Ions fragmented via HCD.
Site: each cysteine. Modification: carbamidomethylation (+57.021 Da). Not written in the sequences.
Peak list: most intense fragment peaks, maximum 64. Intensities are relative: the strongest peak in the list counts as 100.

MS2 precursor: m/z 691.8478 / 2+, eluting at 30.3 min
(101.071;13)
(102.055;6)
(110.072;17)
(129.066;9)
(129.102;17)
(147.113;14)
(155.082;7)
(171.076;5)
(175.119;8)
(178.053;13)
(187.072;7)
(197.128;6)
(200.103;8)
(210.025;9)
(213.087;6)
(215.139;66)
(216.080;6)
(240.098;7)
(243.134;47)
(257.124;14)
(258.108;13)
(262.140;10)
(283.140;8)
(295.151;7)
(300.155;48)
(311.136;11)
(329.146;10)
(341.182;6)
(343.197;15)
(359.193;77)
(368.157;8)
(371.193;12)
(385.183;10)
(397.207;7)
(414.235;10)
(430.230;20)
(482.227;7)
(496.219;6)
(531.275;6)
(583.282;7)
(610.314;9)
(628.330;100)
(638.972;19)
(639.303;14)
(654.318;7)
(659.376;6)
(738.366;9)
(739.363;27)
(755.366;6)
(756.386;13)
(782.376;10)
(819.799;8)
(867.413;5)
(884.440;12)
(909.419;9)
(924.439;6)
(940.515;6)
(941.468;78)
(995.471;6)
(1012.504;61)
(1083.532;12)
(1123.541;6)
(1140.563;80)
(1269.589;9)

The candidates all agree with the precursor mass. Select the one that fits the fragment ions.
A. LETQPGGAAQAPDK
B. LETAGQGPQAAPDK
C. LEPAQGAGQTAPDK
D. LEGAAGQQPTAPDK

D: LEGAAGQQPTAPDK. b and y ions matched to peaks: 7 for A, 7 for B, 8 for C and 16 for D.

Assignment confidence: 99%
Matched peaks:
  147.113 y(1)+ +K
  262.140 y(2)+ +D
  359.193 y(3)+ +P
  430.230 y(4)+ +A
  531.275 y(5)+ +T
  628.330 y(6)+ +P
  756.386 y(7)+ +Q
  884.440 y(8)+ +Q
  941.468 y(9)+ +G
  1012.504 y(10)+ +A
  1083.532 y(11)+ +A
  1140.563 y(12)+ +G
  243.134 b(2)+ +LE
  300.155 b(3)+ +G
  371.193 b(4)+ +A
  755.366 b(8)+
  129.102 y(1)-H2O+
  341.182 y(3)-H2O+
  610.314 y(6)-H2O+
  739.363 y(7)-NH3+
  867.413 y(8)-NH3+
  924.439 y(9)-NH3+
  995.471 y(10)-NH3+
  1123.541 y(12)-NH3+
  215.139 a(2)+
  343.197 a(4)+
  129.066 internal-GA
  187.072 internal-EG
  200.103 internal-GAA
  213.087 internal-PD
  240.098 internal-EGA-H2O
  257.124 internal-QQ
  258.108 internal-EGA
  329.146 internal-EGAA
  385.183 internal-AGQQ
  482.227 internal-PTAPD
  101.071 imm. Q
  102.055 imm. E